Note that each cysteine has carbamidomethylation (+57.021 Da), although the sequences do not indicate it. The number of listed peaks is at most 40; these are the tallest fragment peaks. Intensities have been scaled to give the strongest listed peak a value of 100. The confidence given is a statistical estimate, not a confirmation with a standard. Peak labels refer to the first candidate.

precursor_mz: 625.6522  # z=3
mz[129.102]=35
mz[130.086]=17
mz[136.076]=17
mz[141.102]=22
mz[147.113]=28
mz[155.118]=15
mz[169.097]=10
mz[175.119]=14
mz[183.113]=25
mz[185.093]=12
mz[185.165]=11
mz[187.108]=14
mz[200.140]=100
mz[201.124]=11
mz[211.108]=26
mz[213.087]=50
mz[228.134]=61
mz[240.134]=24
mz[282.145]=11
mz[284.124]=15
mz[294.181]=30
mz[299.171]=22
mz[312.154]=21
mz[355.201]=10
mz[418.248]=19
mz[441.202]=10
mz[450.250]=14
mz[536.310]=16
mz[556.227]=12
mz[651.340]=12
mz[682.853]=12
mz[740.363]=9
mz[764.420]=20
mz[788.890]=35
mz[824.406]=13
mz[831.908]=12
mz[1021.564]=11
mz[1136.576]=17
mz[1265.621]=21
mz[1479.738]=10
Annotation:
147.113,y1
294.181,y2
536.310,y4
651.340,y5
764.420,y6
1021.564,y8
1136.576,y9
1265.621,y10
682.853,y11(2+)
1479.738,y12
740.363,y12(2+)
788.890,y13(2+)
824.406,y14(2+)
228.134,b2
299.171,b3
129.102,y1-H2O
130.086,y1-NH3
211.108,b2-NH3
282.145,b3-NH3
200.140,a2
141.102,int(AP-CO)
169.097,int(AP)
185.093,int(PD-CO)
213.087,int(PD)
284.124,int(APD)
312.154,int(PDV)
441.202,int(PDVE)
556.227,int(PDVED)
Top candidate: NLAPDVEDEKLDELFK, probability 0.99
Mods: none
Calculated monoisotopic mass: 1873.9309 Da
Backbone bonds with an ion: 12 of 15
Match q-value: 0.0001
Source protein: Polyadenylate-binding protein (PANT1444_LOCUS11531, A0A7S0ETD6)
Position in protein: 141-156
Species: Phaeocystis antarctica
Neutral mass: 1873.935 Da
Residues whose order the peaks leave open: N1-L2, E9-K10, E13-L14

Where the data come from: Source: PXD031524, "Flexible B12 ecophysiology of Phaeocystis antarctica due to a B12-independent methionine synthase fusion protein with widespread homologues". Taxon: Phaeocystis antarctica. Tryptic digests of culture proteins; trap and C18 reverse-phase nano-LC (140 min gradient) on a Q Exactive Orbitrap, data-dependent top-10 MS2, label-free. Proteolytic enzyme: trypsin. Spectra from Q Exactive.